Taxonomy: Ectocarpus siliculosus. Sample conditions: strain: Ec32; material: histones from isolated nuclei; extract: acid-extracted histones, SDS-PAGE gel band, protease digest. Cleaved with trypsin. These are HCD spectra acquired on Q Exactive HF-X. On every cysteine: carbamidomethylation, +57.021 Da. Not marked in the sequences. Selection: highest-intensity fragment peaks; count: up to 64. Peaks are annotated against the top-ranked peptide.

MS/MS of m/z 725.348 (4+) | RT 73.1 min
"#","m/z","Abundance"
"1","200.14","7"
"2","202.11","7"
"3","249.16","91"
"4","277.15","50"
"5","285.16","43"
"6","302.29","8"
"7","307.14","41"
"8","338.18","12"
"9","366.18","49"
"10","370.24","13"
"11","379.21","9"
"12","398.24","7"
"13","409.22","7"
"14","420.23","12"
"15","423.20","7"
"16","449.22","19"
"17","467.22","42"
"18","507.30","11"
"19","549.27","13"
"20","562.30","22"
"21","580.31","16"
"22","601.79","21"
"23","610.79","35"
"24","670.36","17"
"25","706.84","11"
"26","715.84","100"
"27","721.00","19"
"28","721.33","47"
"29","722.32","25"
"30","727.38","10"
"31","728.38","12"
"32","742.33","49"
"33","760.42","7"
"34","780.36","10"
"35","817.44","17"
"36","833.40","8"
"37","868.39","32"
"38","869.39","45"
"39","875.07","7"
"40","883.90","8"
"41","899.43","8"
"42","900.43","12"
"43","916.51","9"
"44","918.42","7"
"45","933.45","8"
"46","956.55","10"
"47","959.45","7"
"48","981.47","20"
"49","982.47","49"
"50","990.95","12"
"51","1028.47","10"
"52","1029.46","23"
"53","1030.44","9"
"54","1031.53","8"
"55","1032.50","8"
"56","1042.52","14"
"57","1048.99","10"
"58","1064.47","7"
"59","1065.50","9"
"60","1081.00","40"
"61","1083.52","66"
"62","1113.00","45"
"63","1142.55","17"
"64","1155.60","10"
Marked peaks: 379.21 [y3], 507.30 [y4], 670.36 [y5], 817.44 [y6], 409.22 [y6²⁺], 916.51 [y7], 1031.53 [y8], 883.90 [y14²⁺], 933.45 [y15²⁺], 990.95 [y16²⁺], 1064.47 [y17²⁺], 1113.00 [y18²⁺], 742.33 [y18³⁺], 277.15 [b2], 1081.00 [y18-CH4SO²⁺], 249.16 [a2], 285.16 [internal-IGN], 398.24 [internal-IGNL]
Match: IYIGNLPM(ox)DVTEKDM(ox)DDVFYKFGR
Match probability: 0.99
Modified residues: oxidation on M8 and oxidation on M15
Molecular formula: C130H196N30O41S2
Bonds covered: 12 of 23
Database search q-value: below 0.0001
Protein match: RRM domain-containing protein (Esi_0000_0324, D8LB97)
Taxon: Ectocarpus siliculosus
Precursor neutral mass: 2897.363 Da